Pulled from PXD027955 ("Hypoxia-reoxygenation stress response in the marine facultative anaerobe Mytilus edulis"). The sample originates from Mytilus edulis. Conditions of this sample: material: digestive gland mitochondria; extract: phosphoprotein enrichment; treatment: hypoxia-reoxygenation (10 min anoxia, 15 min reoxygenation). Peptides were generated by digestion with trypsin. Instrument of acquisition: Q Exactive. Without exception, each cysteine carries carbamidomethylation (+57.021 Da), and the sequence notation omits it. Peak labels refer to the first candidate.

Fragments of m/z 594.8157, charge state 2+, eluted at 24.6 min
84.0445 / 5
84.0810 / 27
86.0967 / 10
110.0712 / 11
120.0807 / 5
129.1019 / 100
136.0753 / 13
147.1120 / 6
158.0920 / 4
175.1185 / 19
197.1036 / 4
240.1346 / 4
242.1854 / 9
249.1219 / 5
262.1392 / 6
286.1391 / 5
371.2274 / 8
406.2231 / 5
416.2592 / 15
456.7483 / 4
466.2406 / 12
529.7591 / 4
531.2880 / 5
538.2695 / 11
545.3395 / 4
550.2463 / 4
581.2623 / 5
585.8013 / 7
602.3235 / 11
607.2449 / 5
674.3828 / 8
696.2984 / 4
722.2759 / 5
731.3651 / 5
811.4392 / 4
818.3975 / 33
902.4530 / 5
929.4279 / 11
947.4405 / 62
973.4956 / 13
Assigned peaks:
y8: 947.4405
y7: 818.3975
immonium K-NH3: 84.0810
y1: 175.1185
y3: 416.2592
y9++: 538.2695
y5: 602.3235
y8-H2O: 929.4279
immonium L/I: 86.0967
b2: 242.1854
b3: 371.2274
precursor-H2O++: 585.8013
y6: 731.3651
y4: 531.2880
immonium E-H2O: 84.0445
y1-NH3: 158.0920
y9-NH3++: 529.7591
Assignment: LKESEADLQR
Match probability: 0.99
PTMs: none | Chemical formula: C49H85N15O19 | Calculated mass: 1187.6146 Da | Intensity explained: 51% | Bonds covered: 8 of 9 | From protein: SEPT7 (MEDL_45425, A0A8S3TVI5) | Location: 561-570 | Species: Mytilus edulis | Observed mass: 1187.617 Da | Order not shown by the fragments: L8-Q9